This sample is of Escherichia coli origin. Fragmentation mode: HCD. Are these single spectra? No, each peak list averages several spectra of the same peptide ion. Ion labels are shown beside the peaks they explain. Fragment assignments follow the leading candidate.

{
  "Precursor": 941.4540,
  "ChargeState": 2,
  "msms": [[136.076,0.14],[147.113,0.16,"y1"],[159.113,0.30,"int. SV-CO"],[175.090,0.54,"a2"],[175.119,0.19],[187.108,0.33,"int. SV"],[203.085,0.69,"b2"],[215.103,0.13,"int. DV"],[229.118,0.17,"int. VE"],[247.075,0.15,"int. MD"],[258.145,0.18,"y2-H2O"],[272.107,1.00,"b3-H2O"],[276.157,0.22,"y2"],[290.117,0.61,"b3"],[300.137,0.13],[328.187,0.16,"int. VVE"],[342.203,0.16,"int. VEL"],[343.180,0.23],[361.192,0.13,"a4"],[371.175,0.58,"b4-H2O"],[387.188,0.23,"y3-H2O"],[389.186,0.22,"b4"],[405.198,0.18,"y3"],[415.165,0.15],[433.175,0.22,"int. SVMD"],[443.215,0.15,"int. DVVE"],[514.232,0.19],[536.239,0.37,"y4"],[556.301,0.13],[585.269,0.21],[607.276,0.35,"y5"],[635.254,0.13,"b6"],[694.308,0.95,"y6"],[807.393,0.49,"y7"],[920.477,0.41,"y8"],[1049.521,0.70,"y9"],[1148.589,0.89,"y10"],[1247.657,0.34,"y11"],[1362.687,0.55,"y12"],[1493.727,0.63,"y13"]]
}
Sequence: AMSVMDVVELISAMEEK
Match confidence: 99%
Modified residues: none; Calculated mass: 1880.8934 Da; Matched intensity: 90%; Species: Escherichia coli; Residues whose order the peaks leave open: A1-M2